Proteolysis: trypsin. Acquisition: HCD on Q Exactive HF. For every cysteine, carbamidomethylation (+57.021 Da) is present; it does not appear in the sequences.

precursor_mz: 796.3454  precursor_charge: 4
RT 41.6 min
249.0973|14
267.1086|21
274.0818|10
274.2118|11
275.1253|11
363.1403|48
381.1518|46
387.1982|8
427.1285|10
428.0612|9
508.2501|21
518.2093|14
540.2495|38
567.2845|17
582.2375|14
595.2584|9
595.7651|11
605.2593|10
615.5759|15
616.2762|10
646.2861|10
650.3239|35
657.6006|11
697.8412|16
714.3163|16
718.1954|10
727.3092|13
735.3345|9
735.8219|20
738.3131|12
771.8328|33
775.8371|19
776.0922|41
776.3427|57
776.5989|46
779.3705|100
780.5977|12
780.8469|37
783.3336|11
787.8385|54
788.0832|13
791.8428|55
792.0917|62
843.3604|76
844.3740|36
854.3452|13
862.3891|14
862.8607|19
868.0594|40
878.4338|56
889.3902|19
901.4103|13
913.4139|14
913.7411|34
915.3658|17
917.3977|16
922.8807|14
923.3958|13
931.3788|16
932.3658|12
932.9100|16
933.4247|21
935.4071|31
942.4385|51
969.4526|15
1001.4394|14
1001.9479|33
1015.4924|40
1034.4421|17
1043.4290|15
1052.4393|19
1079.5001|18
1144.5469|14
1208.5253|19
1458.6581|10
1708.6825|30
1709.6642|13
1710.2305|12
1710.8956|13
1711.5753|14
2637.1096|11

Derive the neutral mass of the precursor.
It comes to 3181.352 Da, via (m/z − 1.00728) × 4.

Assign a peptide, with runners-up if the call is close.
1. ENHHSFYHEHNYEHIEHVEM(+15.99)YTQR [near certain, 99%]

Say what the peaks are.
| m/z | ion |
|---|---|
| 363.1403 | b3-H2O |
| 381.1518 | b3 |
| 387.1982 | y3-NH3 |
| 508.2501 | y8-CH4SO²⁺ |
| 518.2093 | b4 |
| 540.2495 | y8²⁺ |
| 567.2845 | y4 |
| 582.2375 | b9-H2O²⁺ |
| 595.7651 | y9-H2O²⁺ |
| 650.3239 | y5-CH4SO |
| 714.3163 | y5 |
| 791.8428 | p-H2O⁴⁺ |
| 792.0917 | p-NH3⁴⁺ |
| 843.3604 | y6 |
| 854.3452 | b13-NH3²⁺ |
| 862.8607 | b13²⁺ |
| 878.4338 | y7-CH4SO |
| 915.3658 | b7 |
| 931.3788 | b14²⁺ |
| 932.9100 | y14²⁺ |
| 942.4385 | y7 |
| 1001.4394 | y15²⁺ |
| 1015.4924 | y8-CH4SO |
| 1034.4421 | b8-H2O |
| 1043.4290 | b16-H2O²⁺ |
| 1052.4393 | b8 |
| 1079.5001 | y8 |
| 1208.5253 | y9 |
| 1458.6581 | y11 |

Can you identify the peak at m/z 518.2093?
That peak, m/z 518.2093, is b4: the first 4 residues (ENHH), charge 1+.

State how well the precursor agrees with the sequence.
Compared with the calculated m/z (796.3444), the error amounts to +1.2 ppm.